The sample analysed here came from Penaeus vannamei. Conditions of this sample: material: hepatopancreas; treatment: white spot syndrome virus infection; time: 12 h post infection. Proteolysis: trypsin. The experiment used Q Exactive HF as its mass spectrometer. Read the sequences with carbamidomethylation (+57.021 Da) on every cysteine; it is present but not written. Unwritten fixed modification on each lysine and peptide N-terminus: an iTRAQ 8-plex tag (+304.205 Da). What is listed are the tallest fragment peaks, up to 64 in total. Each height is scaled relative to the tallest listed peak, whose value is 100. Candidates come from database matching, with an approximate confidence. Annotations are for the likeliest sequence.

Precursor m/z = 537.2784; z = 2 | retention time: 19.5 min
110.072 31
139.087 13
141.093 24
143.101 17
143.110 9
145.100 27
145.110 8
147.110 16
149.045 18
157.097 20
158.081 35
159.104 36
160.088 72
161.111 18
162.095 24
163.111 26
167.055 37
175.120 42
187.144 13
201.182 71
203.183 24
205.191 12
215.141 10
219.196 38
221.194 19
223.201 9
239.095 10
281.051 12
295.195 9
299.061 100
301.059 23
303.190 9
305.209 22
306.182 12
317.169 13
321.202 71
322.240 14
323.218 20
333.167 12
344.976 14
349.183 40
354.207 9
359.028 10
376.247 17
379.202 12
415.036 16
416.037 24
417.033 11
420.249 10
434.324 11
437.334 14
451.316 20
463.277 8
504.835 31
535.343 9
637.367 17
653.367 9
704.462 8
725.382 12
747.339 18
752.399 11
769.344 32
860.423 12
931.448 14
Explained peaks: no assignments
Ranking: none found
Neutral mass: 1072.542 Da